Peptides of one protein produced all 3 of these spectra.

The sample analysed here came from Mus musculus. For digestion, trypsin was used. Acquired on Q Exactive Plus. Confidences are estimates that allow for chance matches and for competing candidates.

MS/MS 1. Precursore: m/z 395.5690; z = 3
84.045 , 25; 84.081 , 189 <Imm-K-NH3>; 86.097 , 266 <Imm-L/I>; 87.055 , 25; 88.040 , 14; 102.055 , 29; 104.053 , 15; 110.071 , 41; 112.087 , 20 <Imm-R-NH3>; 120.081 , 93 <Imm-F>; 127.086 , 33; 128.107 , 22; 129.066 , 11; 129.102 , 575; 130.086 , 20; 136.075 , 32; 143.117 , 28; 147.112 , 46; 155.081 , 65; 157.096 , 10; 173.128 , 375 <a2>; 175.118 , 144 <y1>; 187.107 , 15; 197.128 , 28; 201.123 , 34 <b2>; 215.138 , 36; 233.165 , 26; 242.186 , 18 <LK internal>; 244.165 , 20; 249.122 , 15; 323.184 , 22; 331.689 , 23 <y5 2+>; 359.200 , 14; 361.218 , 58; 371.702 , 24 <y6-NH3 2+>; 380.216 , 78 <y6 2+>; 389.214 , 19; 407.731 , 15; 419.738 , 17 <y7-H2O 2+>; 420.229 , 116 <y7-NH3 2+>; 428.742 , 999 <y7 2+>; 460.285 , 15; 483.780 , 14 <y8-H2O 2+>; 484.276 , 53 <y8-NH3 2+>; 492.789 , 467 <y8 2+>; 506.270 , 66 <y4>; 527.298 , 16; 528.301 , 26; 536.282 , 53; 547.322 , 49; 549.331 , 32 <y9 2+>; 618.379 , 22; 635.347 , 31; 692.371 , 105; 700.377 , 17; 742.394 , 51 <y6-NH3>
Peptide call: SLKPPRPSFR [secure, 99%]

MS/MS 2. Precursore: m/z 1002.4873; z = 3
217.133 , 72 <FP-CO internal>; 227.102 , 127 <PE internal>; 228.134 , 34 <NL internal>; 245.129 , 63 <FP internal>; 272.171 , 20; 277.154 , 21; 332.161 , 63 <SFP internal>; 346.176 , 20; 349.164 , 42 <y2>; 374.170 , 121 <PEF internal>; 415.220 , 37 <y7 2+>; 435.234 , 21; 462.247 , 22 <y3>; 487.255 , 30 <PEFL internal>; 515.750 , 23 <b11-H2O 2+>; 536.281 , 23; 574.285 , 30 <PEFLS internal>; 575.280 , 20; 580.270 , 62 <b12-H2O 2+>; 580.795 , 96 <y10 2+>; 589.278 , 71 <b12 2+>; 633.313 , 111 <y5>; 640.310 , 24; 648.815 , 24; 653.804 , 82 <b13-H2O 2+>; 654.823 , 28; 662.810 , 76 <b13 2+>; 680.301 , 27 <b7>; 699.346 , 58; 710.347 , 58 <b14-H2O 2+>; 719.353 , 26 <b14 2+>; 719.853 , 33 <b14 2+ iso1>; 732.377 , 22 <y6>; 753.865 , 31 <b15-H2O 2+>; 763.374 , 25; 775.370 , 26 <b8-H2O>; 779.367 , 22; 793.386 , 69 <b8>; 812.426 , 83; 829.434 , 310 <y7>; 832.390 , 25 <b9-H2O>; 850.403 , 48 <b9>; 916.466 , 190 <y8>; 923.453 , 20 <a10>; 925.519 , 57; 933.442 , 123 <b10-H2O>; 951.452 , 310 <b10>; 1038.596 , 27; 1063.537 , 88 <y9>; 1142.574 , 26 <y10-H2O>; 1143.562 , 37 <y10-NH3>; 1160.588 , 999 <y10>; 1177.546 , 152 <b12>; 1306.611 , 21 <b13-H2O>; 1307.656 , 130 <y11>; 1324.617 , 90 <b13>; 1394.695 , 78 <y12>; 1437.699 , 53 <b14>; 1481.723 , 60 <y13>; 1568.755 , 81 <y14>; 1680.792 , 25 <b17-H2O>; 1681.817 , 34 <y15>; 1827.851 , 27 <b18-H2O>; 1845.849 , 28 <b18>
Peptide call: ATGPHDTLGTPEFLSSSFPFSPVGNLC(+57.02)R(+14.02) [probable, 90%]

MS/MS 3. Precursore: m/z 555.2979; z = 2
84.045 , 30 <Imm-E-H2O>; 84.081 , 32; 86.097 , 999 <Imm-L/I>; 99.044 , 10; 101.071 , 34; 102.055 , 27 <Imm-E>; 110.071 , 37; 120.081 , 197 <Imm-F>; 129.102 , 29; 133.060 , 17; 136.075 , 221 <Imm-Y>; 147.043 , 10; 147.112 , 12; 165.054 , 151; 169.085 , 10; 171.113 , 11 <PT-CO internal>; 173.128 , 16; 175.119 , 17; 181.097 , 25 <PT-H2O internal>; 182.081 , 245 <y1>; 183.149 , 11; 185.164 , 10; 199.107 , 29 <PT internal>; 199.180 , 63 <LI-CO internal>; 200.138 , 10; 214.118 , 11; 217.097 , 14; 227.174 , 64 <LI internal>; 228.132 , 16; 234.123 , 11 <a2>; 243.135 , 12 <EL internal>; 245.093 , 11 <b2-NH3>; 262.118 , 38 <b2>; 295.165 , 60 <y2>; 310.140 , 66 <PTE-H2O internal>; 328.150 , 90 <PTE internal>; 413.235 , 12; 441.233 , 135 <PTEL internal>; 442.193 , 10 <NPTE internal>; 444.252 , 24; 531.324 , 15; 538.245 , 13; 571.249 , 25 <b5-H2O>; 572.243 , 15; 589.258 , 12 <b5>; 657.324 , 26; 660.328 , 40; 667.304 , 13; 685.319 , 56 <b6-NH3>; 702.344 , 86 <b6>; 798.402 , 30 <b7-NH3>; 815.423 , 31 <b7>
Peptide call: FNPTELIIY [secure, 99%]

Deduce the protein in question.
Myotubularin-related protein 10 (Mtmr10, Q7TPM9).

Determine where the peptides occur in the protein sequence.
SLKPPRPSFR (3-12), FNPTELIIY (129-137), ATGPHDTLGTPEFLSSSFPFSPVGNLCR (716-743).

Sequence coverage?
47 of 771 amino acid residues (6%).